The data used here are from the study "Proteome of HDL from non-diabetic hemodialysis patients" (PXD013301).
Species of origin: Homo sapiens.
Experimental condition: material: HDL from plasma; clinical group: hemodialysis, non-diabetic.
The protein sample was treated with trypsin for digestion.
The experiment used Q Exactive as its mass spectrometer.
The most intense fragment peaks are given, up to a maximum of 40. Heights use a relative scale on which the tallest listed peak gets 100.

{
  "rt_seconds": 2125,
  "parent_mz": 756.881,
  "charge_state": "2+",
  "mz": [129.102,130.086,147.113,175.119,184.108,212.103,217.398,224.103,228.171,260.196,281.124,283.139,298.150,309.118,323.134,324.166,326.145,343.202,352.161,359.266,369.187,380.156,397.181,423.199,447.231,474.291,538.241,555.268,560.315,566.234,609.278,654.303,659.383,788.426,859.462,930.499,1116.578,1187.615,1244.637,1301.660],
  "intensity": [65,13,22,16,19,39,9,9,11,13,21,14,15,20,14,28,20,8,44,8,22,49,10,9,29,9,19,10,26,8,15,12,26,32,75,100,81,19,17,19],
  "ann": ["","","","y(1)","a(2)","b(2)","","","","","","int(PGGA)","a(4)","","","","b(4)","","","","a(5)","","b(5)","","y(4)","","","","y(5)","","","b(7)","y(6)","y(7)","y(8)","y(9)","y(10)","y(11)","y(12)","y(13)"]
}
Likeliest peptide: [Carbamidomethyl]-GPGGAWAAEVISNAR (30%) / other (70%)
Neutral mass: 1511.747 Da